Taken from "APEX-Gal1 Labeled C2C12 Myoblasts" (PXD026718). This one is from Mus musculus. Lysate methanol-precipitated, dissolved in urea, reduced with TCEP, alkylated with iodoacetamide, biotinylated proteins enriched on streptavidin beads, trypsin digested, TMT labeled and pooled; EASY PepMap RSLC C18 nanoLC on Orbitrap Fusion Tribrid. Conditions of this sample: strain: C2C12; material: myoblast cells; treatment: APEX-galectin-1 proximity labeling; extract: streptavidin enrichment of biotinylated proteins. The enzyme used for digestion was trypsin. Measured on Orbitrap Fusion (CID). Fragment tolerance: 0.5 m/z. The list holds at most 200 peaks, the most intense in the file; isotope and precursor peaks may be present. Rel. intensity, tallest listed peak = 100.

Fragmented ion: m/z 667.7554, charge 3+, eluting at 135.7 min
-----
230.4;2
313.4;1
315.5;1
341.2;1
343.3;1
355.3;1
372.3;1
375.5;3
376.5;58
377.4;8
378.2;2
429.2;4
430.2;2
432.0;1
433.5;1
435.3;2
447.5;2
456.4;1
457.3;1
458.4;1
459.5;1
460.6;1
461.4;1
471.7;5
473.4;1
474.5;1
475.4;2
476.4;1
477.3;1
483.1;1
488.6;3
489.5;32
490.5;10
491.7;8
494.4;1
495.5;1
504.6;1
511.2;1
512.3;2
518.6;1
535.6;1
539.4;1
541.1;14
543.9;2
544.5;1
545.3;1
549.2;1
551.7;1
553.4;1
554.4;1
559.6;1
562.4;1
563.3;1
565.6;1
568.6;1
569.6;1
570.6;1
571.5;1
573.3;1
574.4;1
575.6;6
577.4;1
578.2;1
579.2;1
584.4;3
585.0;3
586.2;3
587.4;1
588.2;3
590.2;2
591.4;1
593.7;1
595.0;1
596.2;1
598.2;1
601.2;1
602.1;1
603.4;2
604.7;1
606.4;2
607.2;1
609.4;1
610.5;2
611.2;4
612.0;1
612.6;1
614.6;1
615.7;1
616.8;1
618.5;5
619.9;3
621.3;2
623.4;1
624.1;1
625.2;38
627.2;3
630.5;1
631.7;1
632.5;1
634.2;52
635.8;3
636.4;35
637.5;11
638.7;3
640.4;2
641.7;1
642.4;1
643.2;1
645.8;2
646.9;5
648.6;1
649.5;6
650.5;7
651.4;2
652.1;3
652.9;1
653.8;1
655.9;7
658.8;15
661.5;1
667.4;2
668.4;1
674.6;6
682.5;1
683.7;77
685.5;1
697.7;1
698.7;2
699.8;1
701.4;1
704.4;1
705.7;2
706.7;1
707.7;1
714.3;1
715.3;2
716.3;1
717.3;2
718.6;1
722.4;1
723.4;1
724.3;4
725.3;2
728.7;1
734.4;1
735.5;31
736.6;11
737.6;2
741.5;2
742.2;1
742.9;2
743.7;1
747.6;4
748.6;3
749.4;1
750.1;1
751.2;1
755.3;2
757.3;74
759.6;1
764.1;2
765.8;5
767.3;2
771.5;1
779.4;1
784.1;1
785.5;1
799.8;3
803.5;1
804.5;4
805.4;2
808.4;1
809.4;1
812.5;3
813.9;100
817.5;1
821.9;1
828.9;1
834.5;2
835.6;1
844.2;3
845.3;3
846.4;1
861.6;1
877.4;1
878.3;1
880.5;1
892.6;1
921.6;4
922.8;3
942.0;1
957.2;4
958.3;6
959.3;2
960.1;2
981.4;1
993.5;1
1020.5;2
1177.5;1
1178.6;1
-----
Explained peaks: 376.5 (y1) | 377.4 (y1 isotope) | 489.5 (y2) | 490.5 (y2 isotope) | 541.1 (b8^2+) | 584.4 (b9^2+) | 618.5 (y3-H2O) | 634.2 (b10^2+) | 636.4 (y3) | 637.5 (y3 isotope) | 683.7 (b11^2+) | 735.5 (y4) | 736.6 (y4 isotope) | 757.3 (b12^2+) | 813.9 (b13^2+) | 921.6 (y6)
Assignment: K[+229.1629]IPGDQIVSVVFIK[+229.1629]
Chance of being right: 95%
PTMs: a TMT 6/10/11-plex tag on K1 and a TMT 6/10/11-plex tag on K14
Elemental formula: C89[13C]8H163N19[15N]2O23
Calculated monoisotopic mass: 2000.2440 Da
Intensity explained: 60%
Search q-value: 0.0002
Source protein: Basement membrane-specific heparan sulfate proteoglycan core protein (Hspg2, Q05793)
Protein's organism: Mus musculus
Neutral mass: 2000.244 Da
Order not fixed by the main ion series: K1-V8